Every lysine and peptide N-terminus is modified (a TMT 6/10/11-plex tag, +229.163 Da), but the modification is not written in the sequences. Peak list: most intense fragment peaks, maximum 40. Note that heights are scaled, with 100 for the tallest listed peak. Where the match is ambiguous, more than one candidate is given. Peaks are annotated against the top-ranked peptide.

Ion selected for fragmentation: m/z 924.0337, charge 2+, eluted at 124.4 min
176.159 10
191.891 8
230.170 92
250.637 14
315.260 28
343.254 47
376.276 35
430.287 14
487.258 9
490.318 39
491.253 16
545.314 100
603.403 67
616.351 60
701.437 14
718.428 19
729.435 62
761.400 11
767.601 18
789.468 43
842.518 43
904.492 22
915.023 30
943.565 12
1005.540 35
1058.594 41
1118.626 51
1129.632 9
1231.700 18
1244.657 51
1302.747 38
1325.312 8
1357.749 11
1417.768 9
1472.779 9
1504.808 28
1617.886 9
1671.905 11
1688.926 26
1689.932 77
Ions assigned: 230.170 = intact tag; 315.260 = a_1; 343.254 = b_1; 376.276 = y_1; 430.287 = b_2; 490.318 = y_2; 545.314 = b_3; 603.403 = y_3; 616.351 = b_4; 701.437 = a_5; 718.428 = y_4; 729.435 = b_5; 789.468 = y_5; 842.518 = b_6; 904.492 = y_6; 915.023 = precursor-H2O^2; 943.565 = b_7; 1005.540 = y_7; 1058.594 = b_8; 1118.626 = y_8; 1129.632 = b_9; 1231.700 = y_9; 1244.657 = b_10; 1302.747 = y_10; 1357.749 = b_11; 1417.768 = y_11; 1504.808 = y_12
Potential peptides:
  ISDAILTDADINK (prob. 0.99)
Modified residues: only the fixed ones | Chemical formula: C75[13C]8H141N17[15N]2O27 | Calculated monoisotopic mass: 1846.0453 Da | Precursor mass error: +4.1 ppm | Bonds covered: 12 of 12 | Measured neutral mass: 1846.053 Da | Residues the ladder does not order: none

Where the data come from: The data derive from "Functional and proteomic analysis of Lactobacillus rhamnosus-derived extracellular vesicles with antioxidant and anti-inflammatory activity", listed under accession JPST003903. Sample origin: Lacticaseibacillus rhamnosus. Experimental condition: strain: BS-Pro-8 (KCTC 15876BP); material: bacterial vesicles (extracellular vesicles and cell-derived vesicles, pooled); method: TMT 6-plex, nano-LC C18, Orbitrap Exploris 480; tmt channels: extracellular vesicles and cell-derived vesicles. Digestion enzyme: trypsin. Fragment ions were generated by HCD.